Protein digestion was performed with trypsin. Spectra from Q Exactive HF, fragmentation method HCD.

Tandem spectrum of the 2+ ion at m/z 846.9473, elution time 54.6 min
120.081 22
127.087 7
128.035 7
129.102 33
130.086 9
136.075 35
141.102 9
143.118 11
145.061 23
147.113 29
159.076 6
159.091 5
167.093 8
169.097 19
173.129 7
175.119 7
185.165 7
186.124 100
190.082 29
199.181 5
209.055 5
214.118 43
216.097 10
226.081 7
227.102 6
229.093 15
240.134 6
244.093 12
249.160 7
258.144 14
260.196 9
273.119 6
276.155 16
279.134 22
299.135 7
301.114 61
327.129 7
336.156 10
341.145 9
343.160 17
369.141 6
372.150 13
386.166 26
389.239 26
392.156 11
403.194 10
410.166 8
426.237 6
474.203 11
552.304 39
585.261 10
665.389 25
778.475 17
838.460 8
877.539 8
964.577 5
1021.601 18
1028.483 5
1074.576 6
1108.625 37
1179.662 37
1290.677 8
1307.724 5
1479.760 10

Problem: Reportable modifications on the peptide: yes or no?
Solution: Yes, as follows: carbamidomethylation on D3.

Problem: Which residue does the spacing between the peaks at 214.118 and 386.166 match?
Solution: Gap: 172.048 | Match: aspartate (D) with carbamidomethylation | Residue mass: 172.048

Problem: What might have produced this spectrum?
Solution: NVD(cam)QASGSVLLYLEK [high]

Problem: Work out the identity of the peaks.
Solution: 147.113 [y1], 276.155 [y2], 389.239 [y3], 552.304 [y4], 665.389 [y5], 778.475 [y6], 877.539 [y7], 964.577 [y8], 1021.601 [y9], 1108.625 [y10], 1179.662 [y11], 1307.724 [y12], 1479.760 [y13], 214.118 [b2], 386.166 [b3], 585.261 [b5], 129.102 [y1-H2O], 130.086 [y1-NH3], 258.144 [y2-H2O], 1290.677 [y12-NH3], 369.141 [b3-NH3], 186.124 [a2], 145.061 [int(SG)], 159.076 [int(AS)], 216.097 [int(ASG)], 273.119 [int(D(cam)Q-CO)], 301.114 [int(D(cam)Q)], 372.150 [int(D(cam)QA)], 136.075 [Imm-Y]

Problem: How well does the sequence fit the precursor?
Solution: With a calculated m/z of 846.9438, the error comes to +4.2 ppm.

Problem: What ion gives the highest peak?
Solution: The peak at m/z 186.124 belongs to a2, i.e. the first 2 residues (NV), charge 1+, minus CO.

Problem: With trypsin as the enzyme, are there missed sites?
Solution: No, none.